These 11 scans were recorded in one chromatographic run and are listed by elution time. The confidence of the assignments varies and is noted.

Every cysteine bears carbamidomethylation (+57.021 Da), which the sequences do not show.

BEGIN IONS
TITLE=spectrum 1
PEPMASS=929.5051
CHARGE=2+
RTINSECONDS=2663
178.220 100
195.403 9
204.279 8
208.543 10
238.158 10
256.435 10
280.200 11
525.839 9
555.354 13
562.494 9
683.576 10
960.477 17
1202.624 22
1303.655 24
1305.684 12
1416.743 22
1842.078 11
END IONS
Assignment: AKEILTK(gg)ESNVQEVR, 0.90
Marked peaks: 1303.655 is y10; 1416.743 is y11; 1202.624 is y9; 960.477 is y8; 555.354 is b5

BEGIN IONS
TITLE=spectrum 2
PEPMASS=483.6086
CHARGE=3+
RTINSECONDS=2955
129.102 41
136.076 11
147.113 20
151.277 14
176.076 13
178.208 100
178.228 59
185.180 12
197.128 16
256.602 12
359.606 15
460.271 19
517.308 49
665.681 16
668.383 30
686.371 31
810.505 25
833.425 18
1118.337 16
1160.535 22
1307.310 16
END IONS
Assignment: KLITDDFVK(gg)QK, 0.90
Marked peaks: 517.308 is y3; 129.102 is y1-18; 686.371 is b6; 147.113 is y1; 833.425 is b7

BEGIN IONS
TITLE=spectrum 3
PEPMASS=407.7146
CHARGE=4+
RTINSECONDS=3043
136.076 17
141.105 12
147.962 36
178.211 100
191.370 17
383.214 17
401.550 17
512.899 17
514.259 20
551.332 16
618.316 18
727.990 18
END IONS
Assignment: KVDWLTEK(gg)MHAR, 0.30 or K(gg)VDWLTEKMHAR, 0.30
These differ only in where the modification sits.
Marked peaks, taking the likeliest candidate: 514.259 is y4; 383.214 is y3

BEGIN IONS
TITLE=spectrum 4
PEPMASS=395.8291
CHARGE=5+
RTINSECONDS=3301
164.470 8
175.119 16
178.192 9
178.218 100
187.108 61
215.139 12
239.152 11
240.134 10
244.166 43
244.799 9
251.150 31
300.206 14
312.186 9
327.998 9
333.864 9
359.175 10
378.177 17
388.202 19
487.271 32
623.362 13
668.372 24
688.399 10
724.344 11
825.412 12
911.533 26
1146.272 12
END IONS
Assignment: KQMVIDVLHPGK(gg)ATVPK, 0.90
Marked peaks: 244.166 is y2; 487.271 is b4; 911.533 is y8; 668.372 is int PGK(gg)ATV; 388.202 is b3; 239.152 is b2-18; 240.134 is b2-17; 359.175 is int QMV

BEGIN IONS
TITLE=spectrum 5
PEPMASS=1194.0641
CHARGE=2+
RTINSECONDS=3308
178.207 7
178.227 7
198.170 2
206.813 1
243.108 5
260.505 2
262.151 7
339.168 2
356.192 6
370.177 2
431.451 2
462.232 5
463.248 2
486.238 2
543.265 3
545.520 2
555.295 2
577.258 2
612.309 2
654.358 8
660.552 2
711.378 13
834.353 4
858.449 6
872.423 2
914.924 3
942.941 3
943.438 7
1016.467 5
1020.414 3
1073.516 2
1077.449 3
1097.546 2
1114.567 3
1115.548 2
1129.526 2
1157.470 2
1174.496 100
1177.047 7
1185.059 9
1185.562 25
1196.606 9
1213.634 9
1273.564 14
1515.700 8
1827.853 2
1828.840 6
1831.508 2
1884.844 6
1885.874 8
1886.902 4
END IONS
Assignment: QNIFGPSQK(gg)VPGGEQEDAESR, 0.99
Marked peaks: 1174.496 is y11; 1185.562 is parent-17^2; 1273.564 is y12; 1185.059 is parent-18^2; 1213.634 is b10; 1196.606 is b10-17; 1515.700 is y13; 654.358 is int PSQK(gg)V; 262.151 is y2; 943.438 is y17^2 isotope; 1884.844 is y17; 356.192 is b3; 462.232 is y4; 243.108 is b2; 1016.467 is y18^2; 834.353 is y7; 942.941 is y17^2; 1114.567 is b9; 1020.414 is y9; 543.265 is b5-17; 1077.449 is y10; 1827.853 is y16; 577.258 is y5; 486.238 is b4-17; 1097.546 is b9-17; 1157.470 is y11-17; 339.168 is b3-17; 872.423 is b8

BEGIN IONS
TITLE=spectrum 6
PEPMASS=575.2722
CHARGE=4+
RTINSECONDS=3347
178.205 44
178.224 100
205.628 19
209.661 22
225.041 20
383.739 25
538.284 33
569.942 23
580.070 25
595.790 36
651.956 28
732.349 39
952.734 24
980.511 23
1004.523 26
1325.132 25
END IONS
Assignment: K(gg)CMTTVSWDGDKLQCVQK, 0.60
Marked peaks: 732.349 is y12^2; 595.790 is y10^2; 538.284 is y9^2

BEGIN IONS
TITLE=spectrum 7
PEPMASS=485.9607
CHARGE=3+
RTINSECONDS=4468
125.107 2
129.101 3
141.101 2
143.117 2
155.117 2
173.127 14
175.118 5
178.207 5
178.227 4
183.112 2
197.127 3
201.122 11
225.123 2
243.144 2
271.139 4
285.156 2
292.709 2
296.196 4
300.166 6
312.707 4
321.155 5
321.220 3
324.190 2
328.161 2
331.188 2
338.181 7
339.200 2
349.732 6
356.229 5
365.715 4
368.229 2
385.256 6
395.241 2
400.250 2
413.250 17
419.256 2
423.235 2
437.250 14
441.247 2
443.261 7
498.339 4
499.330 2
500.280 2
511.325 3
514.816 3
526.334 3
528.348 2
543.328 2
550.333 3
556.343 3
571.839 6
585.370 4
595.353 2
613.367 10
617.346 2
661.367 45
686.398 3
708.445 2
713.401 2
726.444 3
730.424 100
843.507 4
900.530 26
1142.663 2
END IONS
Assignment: KLKNELLEAK(gg)R, 0.70
Marked peaks: 730.424 is y5; 413.250 is y6-18^2; 613.367 is b5; 443.261 is y10^3; 300.166 is y4-18^2; 356.229 is int LKN; 175.118 is y1; 843.507 is y6; 585.370 is a5; 365.715 is y5^2; 726.444 is b6; 595.353 is b5-18; 617.346 is y4; 708.445 is b6-18; 713.401 is y5-17

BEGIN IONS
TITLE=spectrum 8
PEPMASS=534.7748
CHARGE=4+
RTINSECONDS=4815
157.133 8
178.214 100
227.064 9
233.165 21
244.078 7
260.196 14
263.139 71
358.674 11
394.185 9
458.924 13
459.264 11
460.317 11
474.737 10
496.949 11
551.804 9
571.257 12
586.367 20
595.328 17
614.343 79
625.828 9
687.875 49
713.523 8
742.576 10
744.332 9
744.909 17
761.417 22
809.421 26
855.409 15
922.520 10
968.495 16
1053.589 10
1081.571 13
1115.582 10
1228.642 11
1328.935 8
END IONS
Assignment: QDK(gg)EFFGLRDYYSLIK, 0.90
Marked peaks: 614.343 is y10^2; 687.875 is y11^2; 761.417 is y12^2; 260.196 is y2; 458.924 is y11^3; 460.317 is y4; 227.064 is b2-17; 744.332 is b5-18

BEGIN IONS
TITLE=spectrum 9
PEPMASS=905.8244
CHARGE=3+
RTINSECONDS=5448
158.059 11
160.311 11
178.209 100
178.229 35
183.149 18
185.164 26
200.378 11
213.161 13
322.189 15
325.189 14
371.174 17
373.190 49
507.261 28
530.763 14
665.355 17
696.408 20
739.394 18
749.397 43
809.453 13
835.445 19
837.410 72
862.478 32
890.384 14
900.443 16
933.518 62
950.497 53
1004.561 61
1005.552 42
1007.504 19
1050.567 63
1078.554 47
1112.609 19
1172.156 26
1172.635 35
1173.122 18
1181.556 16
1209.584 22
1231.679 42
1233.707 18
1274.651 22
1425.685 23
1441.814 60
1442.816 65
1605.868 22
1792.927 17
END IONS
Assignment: VLCPIIQTADYPINLAAIK(gg)MQTK, 0.90
Marked peaks: 1442.816 is y12 isotope; 933.518 is y7; 1004.561 is y8; 1441.814 is y12; 373.190 is b3; 749.397 is y5; 1231.679 is y10; 862.478 is y6; 507.261 is y4; 1172.156 is y20^2; 185.164 is a2; 1274.651 is b11; 696.408 is b6; 371.174 is int LCP; 325.189 is int PIN; 213.161 is b2

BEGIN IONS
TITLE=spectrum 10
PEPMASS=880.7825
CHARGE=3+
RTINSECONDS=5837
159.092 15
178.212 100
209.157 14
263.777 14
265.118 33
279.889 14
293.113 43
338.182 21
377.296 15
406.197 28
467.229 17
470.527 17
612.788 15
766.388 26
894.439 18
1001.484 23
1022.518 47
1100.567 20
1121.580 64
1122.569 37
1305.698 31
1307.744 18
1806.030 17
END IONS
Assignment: EYLLGSTAEEK(gg)AIVQQWLEYR, 0.90
Marked peaks: 1121.580 is y8; 1022.518 is y7; 293.113 is b2; 265.118 is a2; 1305.698 is y10; 406.197 is b3; 766.388 is y5; 338.182 is y2; 894.439 is y6; 467.229 is y3; 159.092 is immonium W

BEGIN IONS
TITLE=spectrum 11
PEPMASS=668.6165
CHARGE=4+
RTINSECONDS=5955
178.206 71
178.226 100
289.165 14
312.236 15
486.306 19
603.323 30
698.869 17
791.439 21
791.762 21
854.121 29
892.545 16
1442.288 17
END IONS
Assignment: IWNVHSVLNVLHSLVDK(gg)SNINR, 0.60
Marked peaks: 603.323 is y5; 791.439 is y20^3; 698.869 is y11^2; 289.165 is y2

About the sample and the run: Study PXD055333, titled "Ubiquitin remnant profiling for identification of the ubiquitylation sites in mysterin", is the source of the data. Sample from Homo sapiens. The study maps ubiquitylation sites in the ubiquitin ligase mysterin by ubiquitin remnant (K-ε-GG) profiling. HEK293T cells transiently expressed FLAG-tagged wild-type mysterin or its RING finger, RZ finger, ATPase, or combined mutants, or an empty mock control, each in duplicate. For digestion, trypsin was used. Run on Orbitrap Fusion Lumos, fragmented with HCD.